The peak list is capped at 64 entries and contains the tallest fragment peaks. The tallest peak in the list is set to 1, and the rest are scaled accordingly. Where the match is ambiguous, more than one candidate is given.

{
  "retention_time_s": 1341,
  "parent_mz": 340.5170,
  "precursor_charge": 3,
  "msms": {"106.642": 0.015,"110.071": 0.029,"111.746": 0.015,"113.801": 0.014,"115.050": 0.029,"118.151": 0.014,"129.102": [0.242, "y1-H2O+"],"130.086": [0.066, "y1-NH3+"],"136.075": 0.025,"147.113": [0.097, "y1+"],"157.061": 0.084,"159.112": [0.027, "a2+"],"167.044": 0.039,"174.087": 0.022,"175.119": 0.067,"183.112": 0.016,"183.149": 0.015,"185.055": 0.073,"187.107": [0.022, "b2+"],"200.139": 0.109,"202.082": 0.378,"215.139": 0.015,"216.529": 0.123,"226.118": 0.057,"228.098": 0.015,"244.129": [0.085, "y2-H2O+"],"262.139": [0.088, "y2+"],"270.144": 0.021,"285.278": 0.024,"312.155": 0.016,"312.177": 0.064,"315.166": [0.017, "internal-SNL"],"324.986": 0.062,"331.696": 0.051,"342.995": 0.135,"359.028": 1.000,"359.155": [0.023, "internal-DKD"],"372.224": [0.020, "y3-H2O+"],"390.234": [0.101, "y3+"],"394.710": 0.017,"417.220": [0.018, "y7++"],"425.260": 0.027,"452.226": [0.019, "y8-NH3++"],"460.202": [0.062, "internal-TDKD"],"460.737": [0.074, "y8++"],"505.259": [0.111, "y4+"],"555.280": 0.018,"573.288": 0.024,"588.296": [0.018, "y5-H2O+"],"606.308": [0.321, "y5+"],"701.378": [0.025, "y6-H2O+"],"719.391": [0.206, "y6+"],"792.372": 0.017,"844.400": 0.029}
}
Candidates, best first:
1) VSNLTDKDK, firm
Modifications: none; Molecular formula: C42H74N12O17; Calculated monoisotopic mass: 1018.5295 Da; Backbone bonds with an ion: 8 of 8; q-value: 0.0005; From protein: 5-methyltetrahydropteroyltriglutamate--homocysteine methyltransferase (metE, B9L8D5); Neutral mass: 1018.529 Da

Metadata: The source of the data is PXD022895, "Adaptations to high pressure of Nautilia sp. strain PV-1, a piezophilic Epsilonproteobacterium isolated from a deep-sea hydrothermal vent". The sample was prepared from Nautilia sp. PV-1. Recorded for this sample: strain: PV-1; material: cells; genome: NZ_CP026530. The peptides come from proteins digested with trypsin. Spectra were acquired on Q Exactive HF.